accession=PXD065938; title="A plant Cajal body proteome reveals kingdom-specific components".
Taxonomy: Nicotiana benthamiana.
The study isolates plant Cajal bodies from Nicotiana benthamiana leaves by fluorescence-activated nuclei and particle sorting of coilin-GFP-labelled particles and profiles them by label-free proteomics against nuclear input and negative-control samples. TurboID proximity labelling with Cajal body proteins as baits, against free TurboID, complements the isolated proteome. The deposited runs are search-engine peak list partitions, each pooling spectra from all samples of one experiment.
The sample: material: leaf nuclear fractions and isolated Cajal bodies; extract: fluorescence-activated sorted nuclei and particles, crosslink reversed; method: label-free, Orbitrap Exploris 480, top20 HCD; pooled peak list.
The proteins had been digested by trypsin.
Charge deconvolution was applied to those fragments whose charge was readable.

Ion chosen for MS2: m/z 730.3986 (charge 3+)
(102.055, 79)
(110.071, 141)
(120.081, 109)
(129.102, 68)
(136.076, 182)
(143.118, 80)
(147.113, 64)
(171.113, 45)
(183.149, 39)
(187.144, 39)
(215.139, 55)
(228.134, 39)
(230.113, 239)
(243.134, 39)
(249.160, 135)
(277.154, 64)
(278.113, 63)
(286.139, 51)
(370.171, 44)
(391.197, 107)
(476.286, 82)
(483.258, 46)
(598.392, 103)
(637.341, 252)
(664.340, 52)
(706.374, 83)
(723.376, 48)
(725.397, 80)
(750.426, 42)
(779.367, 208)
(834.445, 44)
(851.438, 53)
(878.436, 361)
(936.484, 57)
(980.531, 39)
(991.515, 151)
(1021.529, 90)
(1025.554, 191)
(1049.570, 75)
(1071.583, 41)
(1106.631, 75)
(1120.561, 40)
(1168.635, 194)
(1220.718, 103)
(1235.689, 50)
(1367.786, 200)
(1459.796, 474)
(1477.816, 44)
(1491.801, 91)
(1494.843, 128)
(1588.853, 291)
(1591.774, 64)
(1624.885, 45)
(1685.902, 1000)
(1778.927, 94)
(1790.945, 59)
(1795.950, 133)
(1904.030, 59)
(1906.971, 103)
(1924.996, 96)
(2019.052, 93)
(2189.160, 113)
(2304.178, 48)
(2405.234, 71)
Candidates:
#1 GLDLEDKLHPGGPFDPLGLAK, moderate
Observed mass: 2188.174 Da
Fragment annotation: 147.11 y1 | 598.39 y6 | 1071.58 y11 | 1168.64 y12 | 1790.95 y17 | 1904.03 y18 | 2019.05 y19 | 171.11 b2 | 286.14 b3 | 1021.53 b9 | 1591.77 b15 | 129.10 y1-H2O | 143.12 a2 | 2189.16 precursor | 102.06 imm. E | 110.07 imm. H | 120.08 imm. F